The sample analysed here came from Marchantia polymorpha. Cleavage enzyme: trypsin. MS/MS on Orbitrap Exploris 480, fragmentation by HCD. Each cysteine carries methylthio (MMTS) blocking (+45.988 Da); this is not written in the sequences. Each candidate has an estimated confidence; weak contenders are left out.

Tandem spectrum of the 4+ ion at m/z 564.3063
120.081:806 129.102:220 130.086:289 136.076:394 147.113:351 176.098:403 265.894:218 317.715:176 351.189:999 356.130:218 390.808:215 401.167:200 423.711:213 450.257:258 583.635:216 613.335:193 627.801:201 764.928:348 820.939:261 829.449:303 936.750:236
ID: RGHVFEEIQRPGTPLYNIK (very likely, 90%)
Formula: C102H160N30O28
Mass error: -2.5 ppm
Share of listed intensity explained: 69%
Backbone bonds with an ion: 5 of 18
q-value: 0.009
From protein: Tr-type G domain-containing protein (AXG93_1040s1360, A0A176VGF7)
Residues: 752-770
Stretches of unproven order: R1-H3, E7-I18
Peak labels: 147.113 [y1]; 764.928 [y13^2+]; 829.449 [y14^2+]; 351.189 [b3]; 176.098 [b3^2+]; 450.257 [b4]; 129.102 [y1-18]; 130.086 [y1-17]; 820.939 [y14-17^2+]; 120.081 [F immonium]; 136.076 [Y immonium]